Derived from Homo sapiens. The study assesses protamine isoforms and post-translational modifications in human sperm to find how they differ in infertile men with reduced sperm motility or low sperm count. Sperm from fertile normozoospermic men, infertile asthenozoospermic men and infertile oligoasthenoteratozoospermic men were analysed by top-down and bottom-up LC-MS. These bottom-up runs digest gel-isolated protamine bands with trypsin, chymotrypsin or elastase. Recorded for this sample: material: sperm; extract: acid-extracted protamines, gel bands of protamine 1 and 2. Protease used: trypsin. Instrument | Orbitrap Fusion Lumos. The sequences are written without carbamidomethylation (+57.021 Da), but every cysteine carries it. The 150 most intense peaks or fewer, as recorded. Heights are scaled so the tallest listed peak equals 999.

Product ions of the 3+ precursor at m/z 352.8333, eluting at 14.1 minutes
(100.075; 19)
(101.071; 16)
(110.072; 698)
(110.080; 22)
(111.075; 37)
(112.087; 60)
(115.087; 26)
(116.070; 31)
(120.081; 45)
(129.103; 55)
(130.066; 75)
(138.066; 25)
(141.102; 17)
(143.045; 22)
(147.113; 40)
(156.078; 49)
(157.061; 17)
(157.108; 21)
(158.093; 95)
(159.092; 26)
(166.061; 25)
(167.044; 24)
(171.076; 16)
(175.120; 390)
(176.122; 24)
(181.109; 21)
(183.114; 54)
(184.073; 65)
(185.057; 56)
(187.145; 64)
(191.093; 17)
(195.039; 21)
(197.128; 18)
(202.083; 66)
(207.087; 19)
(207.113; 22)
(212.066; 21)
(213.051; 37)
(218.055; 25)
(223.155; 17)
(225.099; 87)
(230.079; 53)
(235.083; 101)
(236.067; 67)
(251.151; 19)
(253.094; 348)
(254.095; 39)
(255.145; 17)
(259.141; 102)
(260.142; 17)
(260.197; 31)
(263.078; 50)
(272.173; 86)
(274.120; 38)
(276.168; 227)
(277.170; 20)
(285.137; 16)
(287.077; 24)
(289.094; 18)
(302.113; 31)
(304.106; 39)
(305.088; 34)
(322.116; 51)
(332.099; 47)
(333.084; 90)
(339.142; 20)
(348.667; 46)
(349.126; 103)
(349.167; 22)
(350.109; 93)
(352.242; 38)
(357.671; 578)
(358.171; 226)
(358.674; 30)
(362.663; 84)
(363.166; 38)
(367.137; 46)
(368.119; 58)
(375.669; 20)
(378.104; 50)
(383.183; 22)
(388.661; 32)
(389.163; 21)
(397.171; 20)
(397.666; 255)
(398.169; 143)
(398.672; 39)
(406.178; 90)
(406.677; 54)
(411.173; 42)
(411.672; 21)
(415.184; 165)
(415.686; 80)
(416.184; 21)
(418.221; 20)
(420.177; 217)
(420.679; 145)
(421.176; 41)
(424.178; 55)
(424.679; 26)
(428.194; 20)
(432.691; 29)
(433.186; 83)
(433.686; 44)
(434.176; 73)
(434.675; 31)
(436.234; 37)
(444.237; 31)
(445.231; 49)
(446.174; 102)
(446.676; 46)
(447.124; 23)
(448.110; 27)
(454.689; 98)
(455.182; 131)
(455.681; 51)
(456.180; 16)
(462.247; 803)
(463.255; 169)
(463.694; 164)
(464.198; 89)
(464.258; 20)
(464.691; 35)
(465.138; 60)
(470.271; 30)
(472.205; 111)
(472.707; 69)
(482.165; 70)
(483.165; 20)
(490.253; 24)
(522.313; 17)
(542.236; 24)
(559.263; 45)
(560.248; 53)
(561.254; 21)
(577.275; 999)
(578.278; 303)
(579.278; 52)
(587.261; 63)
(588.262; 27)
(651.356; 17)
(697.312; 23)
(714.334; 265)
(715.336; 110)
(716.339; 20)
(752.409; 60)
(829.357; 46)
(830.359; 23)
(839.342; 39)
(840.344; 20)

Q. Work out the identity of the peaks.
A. y1 +R at 175.120 | y2 +T at 276.168 | y3 +W at 462.247 | y4 +D at 577.275 | y5 +H at 714.334 | y5^2 at 357.671 | y6 +D at 829.357 | y6^2 at 415.184 | y7^2 +N at 472.205 | y1-H2O at 157.108 | y1-NH3 at 158.093 | y2-NH3 at 259.141 | y3-H2O at 444.237 | y4-H2O at 559.263 | y4-NH3 at 560.248 | y5-NH3 at 697.312 | y5-H2O^2 at 348.667 | y6-H2O^2 at 406.178 | y7-NH3^2 at 463.694 | b7-H2O^2 at 432.691 | int(ND-CO) at 202.083 | int(DH-CO) at 225.099 | int(ND) at 230.079 | int(DH) at 253.094 | int(DW-CO) at 274.120 | int(DW) at 302.113 | int(NDH) at 367.137 | int(DHD) at 368.119 | int(NDHD) at 482.165 | immonium H at 110.072 | immonium R-NH3 at 112.087 | immonium W at 159.092 | immonium H+i at 111.075 | y1+i at 176.122 | int(DH)+i at 254.095 | y2-NH3+i at 260.142 | y2+i at 277.170 | y5-H2O^2+i at 349.167 | y5^2+i at 358.171 | y5^2+2i at 358.674 | y6-H2O^2+i at 406.677 | y6^2+i at 415.686 | y6^2+2i at 416.184 | y3+i at 463.255 | y7-NH3^2+i at 464.198 | y3+2i at 464.258 | y7^2+i at 472.707 | int(NDHD)+i at 483.165 | y4-NH3+i at 561.254 | y4+i at 578.278 | y4+2i at 579.278 | y5+i at 715.336 | y5+2i at 716.339 | y6+i at 830.359

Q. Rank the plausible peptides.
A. {"INDHDWTR": "firm"}

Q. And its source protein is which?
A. Semenogelin-2 (SEMG2, Q02383), residues 73 to 80.

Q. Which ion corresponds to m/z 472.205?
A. The ion observed at m/z 472.205 is y7^2. It represents the last 7 residues (NDHDWTR), charge 2+.

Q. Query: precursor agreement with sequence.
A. -0.4 ppm, based on a calculated m/z of 352.8334.